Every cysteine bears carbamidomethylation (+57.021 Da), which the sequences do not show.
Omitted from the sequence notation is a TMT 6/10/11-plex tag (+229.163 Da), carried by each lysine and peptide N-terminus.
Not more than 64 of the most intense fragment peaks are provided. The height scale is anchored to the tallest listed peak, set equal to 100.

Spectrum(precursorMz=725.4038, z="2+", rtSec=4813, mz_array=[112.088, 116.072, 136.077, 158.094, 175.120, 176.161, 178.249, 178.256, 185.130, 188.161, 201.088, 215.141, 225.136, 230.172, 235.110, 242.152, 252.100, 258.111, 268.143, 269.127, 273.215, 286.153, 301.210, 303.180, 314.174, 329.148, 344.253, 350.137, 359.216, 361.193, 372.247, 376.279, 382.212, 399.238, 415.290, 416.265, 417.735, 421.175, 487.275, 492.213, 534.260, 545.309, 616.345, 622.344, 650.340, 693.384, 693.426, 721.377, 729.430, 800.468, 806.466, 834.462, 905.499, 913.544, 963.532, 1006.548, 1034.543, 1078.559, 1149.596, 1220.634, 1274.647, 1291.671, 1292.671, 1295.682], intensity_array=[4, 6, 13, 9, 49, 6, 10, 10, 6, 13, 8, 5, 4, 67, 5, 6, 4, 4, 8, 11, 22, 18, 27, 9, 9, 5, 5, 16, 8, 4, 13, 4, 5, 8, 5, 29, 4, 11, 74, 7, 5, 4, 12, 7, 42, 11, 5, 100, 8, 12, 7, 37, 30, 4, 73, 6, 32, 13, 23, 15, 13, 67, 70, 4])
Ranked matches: {"AADYAIAEIQR": "near certain"}
PTMs: only the fixed ones
Chemical formula: C61[13C]4H105N16[15N]O20
Precursor error: +7.2 ppm
Explained intensity: 73%
Cleavages seen: 10 of 10
Precursor neutral mass: 1448.793 Da
Order not fixed by the main ion series: none
Assignments:
- 175.120: y1
- 303.180: y2
- 416.265: y3
- 545.309: y4
- 616.345: y5
- 729.430: y6
- 800.468: y7
- 963.532: y8
- 1078.559: y9
- 1149.596: y10
- 301.210: b1
- 372.247: b2
- 487.275: b3
- 650.340: b4
- 721.377: b5
- 834.462: b6
- 905.499: b7
- 1034.543: b8
- 158.094: y1-NH3
- 286.153: y2-NH3
- 399.238: y3-NH3
- 273.215: a1
- 344.253: a2
- 622.344: a4
- 693.384: a5
- 806.466: a6
- 1006.548: a8
- 185.130: int(AI)
- 201.088: int(AE)
- 235.110: int(YA)
- 242.152: int(IQ)
- 314.174: int(IAE)
- 350.137: int(ADY)
- 421.175: int(ADYA)
- 112.088: Imm-R-NH3
- 136.077: Imm-Y
- 230.172: whole tag

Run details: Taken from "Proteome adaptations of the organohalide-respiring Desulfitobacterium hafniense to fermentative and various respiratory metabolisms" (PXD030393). Derived from Desulfitobacterium hafniense DCB-2. Conditions of this sample: strain: DCB-2; material: cells; extract: OFF-Gel peptide fraction; fraction: 01. For digestion, trypsin was used. For these measurements the instrument was Orbitrap Fusion Lumos and fragmentation was done by HCD.